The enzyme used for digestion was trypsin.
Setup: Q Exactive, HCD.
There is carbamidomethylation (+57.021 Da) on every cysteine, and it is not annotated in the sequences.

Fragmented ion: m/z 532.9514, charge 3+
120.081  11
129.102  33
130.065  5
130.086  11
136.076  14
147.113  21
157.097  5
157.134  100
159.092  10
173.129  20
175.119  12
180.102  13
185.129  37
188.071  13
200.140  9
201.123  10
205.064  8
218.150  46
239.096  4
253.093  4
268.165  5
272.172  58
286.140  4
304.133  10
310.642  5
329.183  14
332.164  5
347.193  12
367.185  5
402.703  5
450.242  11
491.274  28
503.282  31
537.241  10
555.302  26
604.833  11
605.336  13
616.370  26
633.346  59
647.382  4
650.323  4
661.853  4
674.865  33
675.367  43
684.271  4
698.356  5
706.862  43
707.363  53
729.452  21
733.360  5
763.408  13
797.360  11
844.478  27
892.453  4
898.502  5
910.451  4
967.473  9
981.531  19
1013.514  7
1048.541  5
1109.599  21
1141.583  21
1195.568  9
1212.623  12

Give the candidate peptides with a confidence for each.
1. ALM(+15.99)GVGAHDIIGVEAK 0.99

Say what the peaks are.
- a2, 157.13
- y13++, 633.35
- y14++ iso1, 707.36
- y2, 218.15
- y14++, 706.86
- y14-CH4SO++ iso1, 675.37
- b2, 185.13
- y14-CH4SO++, 674.87
- y1-H2O, 129.10
- y5, 503.28
- y9++, 491.27
- y8, 844.48
- y6, 616.37
- y11++, 555.30
- y11, 1109.60
- y1, 147.11
- y7, 729.45
- y9, 981.53
- y3-H2O, 329.18
- y15++, 763.41
- y12++ iso1, 605.34
- y3, 347.19
- y12++, 604.83
- y1-NH3, 130.09
- y2-NH3, 201.12
- int(M(+15.99)GV), 304.13
- y2-H2O, 200.14
- int(M(+15.99)G), 205.06
- b3, 332.16
- b3-CH4SO, 268.17
- int(GV), 157.10
- y14-NH3++, 698.36
- int(GVE), 286.14
- int(HD), 253.09

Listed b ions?
b2 and b3.

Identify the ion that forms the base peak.
m/z 157.134 corresponds to a2, i.e. the first 2 residues (AL), charge 1+, minus CO.